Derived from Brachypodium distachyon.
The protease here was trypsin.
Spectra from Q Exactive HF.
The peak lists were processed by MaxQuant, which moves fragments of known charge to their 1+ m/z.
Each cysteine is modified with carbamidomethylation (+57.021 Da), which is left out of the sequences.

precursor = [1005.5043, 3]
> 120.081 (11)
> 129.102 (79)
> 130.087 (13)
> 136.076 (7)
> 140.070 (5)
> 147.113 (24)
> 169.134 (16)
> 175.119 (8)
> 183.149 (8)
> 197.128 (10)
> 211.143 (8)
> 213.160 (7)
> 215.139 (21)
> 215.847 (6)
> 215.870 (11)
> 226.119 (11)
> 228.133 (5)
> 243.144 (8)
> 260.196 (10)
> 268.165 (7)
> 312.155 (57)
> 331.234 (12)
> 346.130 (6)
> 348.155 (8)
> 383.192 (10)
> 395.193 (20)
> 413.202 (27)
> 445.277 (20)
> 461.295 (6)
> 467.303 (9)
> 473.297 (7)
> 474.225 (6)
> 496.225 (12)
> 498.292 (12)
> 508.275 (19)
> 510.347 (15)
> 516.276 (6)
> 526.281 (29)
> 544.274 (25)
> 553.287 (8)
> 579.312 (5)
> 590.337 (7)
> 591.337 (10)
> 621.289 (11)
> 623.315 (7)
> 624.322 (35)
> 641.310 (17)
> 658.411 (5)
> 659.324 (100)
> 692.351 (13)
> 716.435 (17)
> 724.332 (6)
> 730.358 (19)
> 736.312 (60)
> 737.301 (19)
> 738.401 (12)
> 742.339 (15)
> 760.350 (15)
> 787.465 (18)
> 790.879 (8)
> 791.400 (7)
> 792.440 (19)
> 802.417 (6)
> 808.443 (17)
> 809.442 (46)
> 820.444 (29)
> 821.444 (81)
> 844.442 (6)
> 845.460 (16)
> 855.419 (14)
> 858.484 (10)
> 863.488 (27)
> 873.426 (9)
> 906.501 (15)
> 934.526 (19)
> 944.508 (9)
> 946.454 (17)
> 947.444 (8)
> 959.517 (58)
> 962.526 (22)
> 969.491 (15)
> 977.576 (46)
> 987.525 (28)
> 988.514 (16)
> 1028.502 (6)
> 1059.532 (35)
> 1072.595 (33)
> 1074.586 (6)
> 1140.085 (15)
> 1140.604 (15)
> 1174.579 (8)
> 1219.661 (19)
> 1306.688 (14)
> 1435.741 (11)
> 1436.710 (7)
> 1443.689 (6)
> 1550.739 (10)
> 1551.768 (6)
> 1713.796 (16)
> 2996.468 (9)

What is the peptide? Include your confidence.
KSEEFDPLLNKYDESFINESAINAIK (prob. 99%)

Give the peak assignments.
120.08 is imm(F), 129.10 is y1-H2O, 130.09 is y1-NH3, 136.08 is imm(Y), 147.11 is y1, 260.20 is y2, 331.23 is y3, 445.28 is y4, 474.23 is b4, 621.29 is b5, 716.44 is y7, 736.31 is b6, 845.46 is y8, 946.45 is b8, 959.52 is y9, 969.49 is y17-H2O 2+, 1028.50 is b17 2+, 1059.53 is b9, 1072.60 is y10, 1140.09 is y20 2+, 1219.66 is y11, 1306.69 is y12, 1435.74 is y13, 1443.69 is y25 2+, 1550.74 is y14

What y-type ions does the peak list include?
y1, y2, y3, y4, y7, y8, y9, y10, y11, y12, y13, y14, y20 and y25.

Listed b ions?
b4, b5, b6, b8, b9 and b17.

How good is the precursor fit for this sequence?
Referenced to the computed m/z of 1005.5046, the error is -0.3 ppm.